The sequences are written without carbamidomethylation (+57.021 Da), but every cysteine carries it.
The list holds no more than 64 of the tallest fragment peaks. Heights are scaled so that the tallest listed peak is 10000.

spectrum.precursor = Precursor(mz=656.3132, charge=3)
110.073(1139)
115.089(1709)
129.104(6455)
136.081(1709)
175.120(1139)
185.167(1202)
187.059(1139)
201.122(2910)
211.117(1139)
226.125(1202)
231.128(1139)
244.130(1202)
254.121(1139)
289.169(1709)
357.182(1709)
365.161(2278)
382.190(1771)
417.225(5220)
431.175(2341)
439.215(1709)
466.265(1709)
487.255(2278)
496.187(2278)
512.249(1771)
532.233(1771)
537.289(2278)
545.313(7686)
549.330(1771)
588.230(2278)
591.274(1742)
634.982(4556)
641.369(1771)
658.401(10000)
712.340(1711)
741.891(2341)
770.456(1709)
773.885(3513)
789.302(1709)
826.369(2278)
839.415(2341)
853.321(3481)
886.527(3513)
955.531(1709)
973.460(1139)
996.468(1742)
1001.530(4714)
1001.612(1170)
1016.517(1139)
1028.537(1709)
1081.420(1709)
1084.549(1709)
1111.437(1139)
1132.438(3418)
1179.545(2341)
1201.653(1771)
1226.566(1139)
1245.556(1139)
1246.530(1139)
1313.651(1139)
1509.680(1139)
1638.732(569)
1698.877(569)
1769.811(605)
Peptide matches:
1. [+42.0106]-ADKM[+15.9949]DM[+15.9949]SLDDIIKQNR (confident, 99%)
Elemental formula: C79H135N23O31S2; Monoisotopic mass: 1965.9136 Da; Mass error: +2.1 ppm; Share of listed intensity explained: 36%; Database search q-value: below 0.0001; Order not fixed by the main ion series: A1-K3, M4-M6, D10-I11, Q14-N15
Fragment ions: 175.120 (y1) | 417.225 (y3) | 545.313 (y4) | 658.401 (y5) | 886.527 (y7) | 1001.530 (y8) | 1201.653 (y10) | 357.182 (b3) | 853.321 (b7) | 1081.420 (b9) | 641.369 (y5-NH3) | 634.982 (precursor-CH4SO³⁺) | 431.175 (internal SLDD)

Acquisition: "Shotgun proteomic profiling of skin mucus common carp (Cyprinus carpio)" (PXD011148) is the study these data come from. The sample originates from Cyprinus carpio. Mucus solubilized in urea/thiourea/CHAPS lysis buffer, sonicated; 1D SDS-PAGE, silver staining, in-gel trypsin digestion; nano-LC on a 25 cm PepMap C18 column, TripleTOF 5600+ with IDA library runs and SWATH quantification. Experimental condition: material: skin mucus; treatment: Ichthyophthirius multifiliis exposure by cohabitation; time: 9 days post-exposure; group: exposed 9 days. For digestion, trypsin was used. Mass spectrometer: TripleTOF 5600.